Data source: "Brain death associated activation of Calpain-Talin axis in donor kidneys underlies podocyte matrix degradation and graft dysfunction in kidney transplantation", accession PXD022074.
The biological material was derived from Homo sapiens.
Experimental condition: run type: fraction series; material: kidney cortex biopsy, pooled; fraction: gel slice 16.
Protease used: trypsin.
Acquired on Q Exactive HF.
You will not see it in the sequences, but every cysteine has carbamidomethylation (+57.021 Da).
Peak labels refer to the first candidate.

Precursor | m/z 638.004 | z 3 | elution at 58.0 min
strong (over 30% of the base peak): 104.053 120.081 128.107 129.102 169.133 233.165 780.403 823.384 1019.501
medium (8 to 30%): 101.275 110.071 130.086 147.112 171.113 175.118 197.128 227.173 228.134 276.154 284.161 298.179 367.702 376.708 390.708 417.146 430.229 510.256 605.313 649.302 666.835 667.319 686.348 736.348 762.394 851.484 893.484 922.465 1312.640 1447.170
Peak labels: y1 (147.112) | y2 (276.154) | y5 (605.313) | y6 (736.348) | y7 (823.384) | y9 (1019.501) | y9++ (510.256) | b5 (667.319) | b6 (780.403) | b6++ (390.708) | b7 (893.484) | y1-H2O (129.102) | y1-NH3 (130.086) | b5-H2O (649.302) | internal-PV-CO (169.133) | internal-PV (197.128) | internal-LI (227.173) | internal-PVS (284.161) | imm. M (104.053) | imm. H (110.071)
Peptide: [Delta:H(2)C(2)]-LKDHM[Oxidation]LIPVSMSELEK
ID confidence: 65%
Observed mass: 1910.990 Da